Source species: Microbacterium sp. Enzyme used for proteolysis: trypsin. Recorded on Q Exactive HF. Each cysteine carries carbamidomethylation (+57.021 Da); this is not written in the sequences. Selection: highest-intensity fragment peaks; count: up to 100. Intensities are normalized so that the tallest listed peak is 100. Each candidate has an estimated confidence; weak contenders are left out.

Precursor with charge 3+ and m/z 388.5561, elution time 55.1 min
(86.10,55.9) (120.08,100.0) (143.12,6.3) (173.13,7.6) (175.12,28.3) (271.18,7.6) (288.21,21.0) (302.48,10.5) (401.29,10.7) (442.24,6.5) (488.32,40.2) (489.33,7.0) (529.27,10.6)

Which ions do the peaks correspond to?
* 120.08 = imm F
* 86.10 = imm L/I
* 488.32 = y4
* 175.12 = y1
* 288.21 = y2
* 401.29 = y3
* 529.27 = b5
* 271.18 = y2-NH3
* 442.24 = b4

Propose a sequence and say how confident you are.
{"GRLDSFSLLR": "99%"}

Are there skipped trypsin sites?
1, namely after R2.